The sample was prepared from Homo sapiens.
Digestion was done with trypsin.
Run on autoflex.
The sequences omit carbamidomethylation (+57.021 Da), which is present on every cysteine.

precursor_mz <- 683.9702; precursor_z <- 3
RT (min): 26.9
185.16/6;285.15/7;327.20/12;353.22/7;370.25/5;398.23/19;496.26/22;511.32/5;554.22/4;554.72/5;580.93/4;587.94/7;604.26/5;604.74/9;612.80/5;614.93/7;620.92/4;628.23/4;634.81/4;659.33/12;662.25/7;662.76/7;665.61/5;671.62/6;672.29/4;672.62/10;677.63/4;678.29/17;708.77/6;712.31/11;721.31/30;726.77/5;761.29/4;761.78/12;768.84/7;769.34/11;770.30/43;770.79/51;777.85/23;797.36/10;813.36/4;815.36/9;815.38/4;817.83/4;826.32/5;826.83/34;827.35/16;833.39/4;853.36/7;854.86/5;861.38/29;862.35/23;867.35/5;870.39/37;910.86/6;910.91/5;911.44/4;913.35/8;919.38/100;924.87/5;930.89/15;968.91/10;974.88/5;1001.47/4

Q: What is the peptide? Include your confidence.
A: LVNALSEDTGHSS(ph)YPSHR (85%); else LVNALSEDTGHS(ph)SYPSHR (15%)
The site of the modification is ambiguous.

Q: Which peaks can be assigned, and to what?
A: 185.16 is a2+, 285.15 is int. VNA, 327.20 is b3+, 398.23 is b4+, 496.26 is y4+, 511.32 is b5+, 554.22 is y9++, 554.72 is y9++ isotope, 604.74 is y10++, 612.80 is b12++, 659.33 is y5+, 662.25 is y11++, 662.76 is y11++ isotope, 678.29 is precursor-NH3+++, 721.31 is y13-H3PO4++, 726.77 is y12++, 761.29 is y13-H2O++, 761.78 is y13-NH3++, 770.30 is y13++, 770.79 is y13++ isotope, 777.85 is y14-H3PO4++, 813.36 is y15-H3PO4++, 815.38 is y7-H3PO4+, 817.83 is b15-NH3++, 826.32 is y6+, 826.83 is y14++, 853.36 is y15-H2O++, 862.35 is y15++, 870.39 is y16-H3PO4++, 910.86 is y16-NH3++, 913.35 is y7+, 919.38 is y16++, 968.91 is y17++

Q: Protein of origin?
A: Chemerin-like receptor 1 (CMKLR1, Q99788), residues 334 to 351.

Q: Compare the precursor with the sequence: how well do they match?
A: The deviation from the calculated m/z of 683.9724 is -3.2 ppm.

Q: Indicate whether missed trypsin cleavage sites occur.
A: None.

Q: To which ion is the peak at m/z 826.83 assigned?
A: m/z 826.83 is due to y14++, that is, the last 14 residues (LSEDTGHSSYPSHR), charge 2+.